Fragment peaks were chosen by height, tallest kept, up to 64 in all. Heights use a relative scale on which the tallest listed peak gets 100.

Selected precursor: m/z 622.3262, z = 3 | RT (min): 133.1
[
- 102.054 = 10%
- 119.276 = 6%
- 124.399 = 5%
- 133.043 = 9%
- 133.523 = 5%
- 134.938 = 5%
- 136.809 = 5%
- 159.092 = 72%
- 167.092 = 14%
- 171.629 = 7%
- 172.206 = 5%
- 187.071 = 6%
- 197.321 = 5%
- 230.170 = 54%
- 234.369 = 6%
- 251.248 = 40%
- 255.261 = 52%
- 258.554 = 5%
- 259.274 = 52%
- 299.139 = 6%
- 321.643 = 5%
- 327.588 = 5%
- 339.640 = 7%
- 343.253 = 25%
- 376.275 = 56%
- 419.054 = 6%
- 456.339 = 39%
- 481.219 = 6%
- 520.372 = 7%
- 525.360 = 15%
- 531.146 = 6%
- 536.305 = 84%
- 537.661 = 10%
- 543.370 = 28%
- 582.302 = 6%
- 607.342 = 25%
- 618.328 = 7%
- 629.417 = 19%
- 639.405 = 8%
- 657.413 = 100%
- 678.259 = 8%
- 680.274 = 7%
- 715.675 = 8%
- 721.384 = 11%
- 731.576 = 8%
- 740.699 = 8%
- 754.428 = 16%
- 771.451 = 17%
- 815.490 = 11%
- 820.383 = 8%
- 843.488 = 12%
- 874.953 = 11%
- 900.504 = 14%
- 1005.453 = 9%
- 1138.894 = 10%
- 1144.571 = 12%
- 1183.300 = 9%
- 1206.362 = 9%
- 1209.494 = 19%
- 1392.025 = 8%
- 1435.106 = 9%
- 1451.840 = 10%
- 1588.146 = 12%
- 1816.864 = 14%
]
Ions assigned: {"376.275": "y1 +K(tmt)", "536.305": "y2 +C(cam)", "607.342": "y3 +A", "721.384": "y4 +N", "343.253": "b1 +(tmt)-I", "456.339": "b2 +L", "543.370": "b3 +S", "657.413": "b4 +N", "843.488": "b5 +W", "900.504": "b6 +G", "1144.571": "b8 +ED", "1005.453": "y7-17", "525.360": "b3-18", "639.405": "b4-18", "629.417": "a4", "815.490": "a5", "187.071": "internal GE", "102.054": "imm E", "133.043": "imm C(cam)", "159.092": "imm W", "230.170": "whole tag"}
Ranked matches:
* (tmt)-ILSNWGEDNAC(cam)K(tmt) 0.99
Modified residues: a TMT 6/10/11-plex tag on the N-terminus, carbamidomethylation on C11 and a TMT 6/10/11-plex tag on K12
Elemental formula: C75[13C]8H131N19[15N]2O25S
Theoretical neutral mass: 1863.9555 Da
Intensity explained: 57%
Cleavages seen: 10 of 11
Source protein: Mesencephalic astrocyte-derived neurotrophic factor homolog (MGAL_10B080209, A0A8B6DAP3)
Position in protein: 141-152
Organism: Mytilus galloprovincialis
Residues the ladder does not order: E7-D8

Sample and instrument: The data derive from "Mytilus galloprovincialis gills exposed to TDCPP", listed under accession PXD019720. Organism(s): Mytilus galloprovincialis. Recorded for this sample: run type: fraction series; material: gills; mixed conditions: control, solvent control (acetone) and TDCPP 10 µg/L at 7 and 28 days; extract: high pH reversed-phase peptide fraction; fraction: fraction 5. For digestion, trypsin was used. Instrument | LTQ Orbitrap Elite.